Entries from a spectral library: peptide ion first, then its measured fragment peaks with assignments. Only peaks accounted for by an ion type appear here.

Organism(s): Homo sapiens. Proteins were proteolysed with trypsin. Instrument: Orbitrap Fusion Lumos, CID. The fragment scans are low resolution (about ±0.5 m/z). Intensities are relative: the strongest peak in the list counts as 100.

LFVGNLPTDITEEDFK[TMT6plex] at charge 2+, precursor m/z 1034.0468
376.29	5	y1
514.29	8	b5-NH3
523.36	10	y2
524.36	3	y2 13C
531.34	5	b5
616.47	4	a6
627.42	21	b6-NH3
628.43	10	b6-NH3 13C
638.41	6	y3
639.47	3	y3 13C
644.46	16	b6
645.44	9	b6 13C
712.80	22	y10^2
767.55	9	y4
896.50	9	y5
897.52	6	y5 13C
957.63	4	b9
958.61	3	b9 13C
997.61	31	y6
1053.67	3	b10-NH3
1070.71	5	b10
1110.64	8	y7
1225.67	4	y8
1326.77	4	y9
1405.82	4	y10-H2O
1406.76	8	y10-NH3
1423.79	100	y10
1536.89	5	y11
How sure: confident, 99%

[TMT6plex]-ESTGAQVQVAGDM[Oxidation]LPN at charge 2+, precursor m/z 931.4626
343.18	4	y3
359.21	2	b1
490.25	2	y4
547.41	3	b3
662.37	15	y6
675.37	8	b5
715.45	2	y7-H2O
733.40	35	y7
803.50	14	b6
832.46	18	y8
902.57	37	b7
903.64	3	b7 13C
960.49	21	y9
1030.68	27	b8
1059.55	8	y10
1111.67	2	b9-H2O
1129.72	62	b9
1187.67	6	y11
1200.69	52	b10
1201.59	5	b10 13C
1257.75	8	b11
1315.78	4	y13
1372.71	5	b12
1416.87	2	y14
1503.80	4	y15
1519.80	12	b13
1614.86	4	b14-H2O
1615.73	3	b14-H2O 13C
1632.85	100	b14
1633.80	6	b14 13C
How sure: confident, 99%

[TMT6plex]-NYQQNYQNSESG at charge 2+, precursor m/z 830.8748
344.24	7	b1
379.17	7	y4
475.29	4	y5-H2O
476.20	4	y5-NH3
493.22	13	y5
507.36	14	b2
603.28	7	y6-H2O
604.22	10	y6-NH3
621.29	37	y6
622.30	4	y6 13C
635.41	33	b3
763.47	46	b4
784.57	75	y7
822.01	34	precursor-H2O^2
877.46	47	b5
881.37	4	y8-NH3
898.40	16	y8
1026.47	17	y9
1040.65	100	b6
1154.56	11	y10
1168.67	84	b7
1169.58	5	b7 13C
1282.69	40	b8
1369.69	17	b9
How sure: confident, 99%

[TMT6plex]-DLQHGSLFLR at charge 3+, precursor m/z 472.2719
175.14	4	y1
288.22	3	y2
345.24	19	b1
362.28	46	b4^2
390.75	36	b5^2
406.32	9	y7-H2O^2
415.32	57	y7^2
425.35	8	b6-H2O^2
434.29	23	b6^2
435.32	12	y3
458.34	13	b2
466.40	100	precursor-H2O^3
490.87	6	b7^2
535.90	15	y9^2
548.40	16	y4
549.45	2	y4 13C
558.37	5	a3
564.37	12	b8^2
586.40	90	b3
587.38	5	b3 13C
620.89	5	b9^2
635.46	32	y5
636.49	3	y5 13C
674.43	5	y6-H2O
692.46	90	y6
693.46	8	y6 13C
829.55	12	y7
830.44	2	y7 13C
How sure: confident, 99%

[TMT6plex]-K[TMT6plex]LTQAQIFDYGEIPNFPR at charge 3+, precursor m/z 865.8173
419.32	2	y3
465.42	10	b4^2 or y8^2
501.08	12	b5^2
565.10	71	b6^2
621.68	65	b7^2
630.39	45	y5
631.40	19	y5 13C
695.23	30	b8^2
743.51	20	y6
752.76	100	b9^2
872.60	4	y7
927.45	63	b12^2
929.55	22	y8
930.53	14	y8 13C
983.59	16	b13^2
1000.78	5	b5
1001.85	3	b5 13C
1092.69	18	y9
1128.80	6	b6
1129.78	3	b6 13C
1207.68	15	y10
1241.81	5	b7
1242.89	2	b7 13C
1354.73	19	y11
1467.78	4	y12
How sure: confident, 99%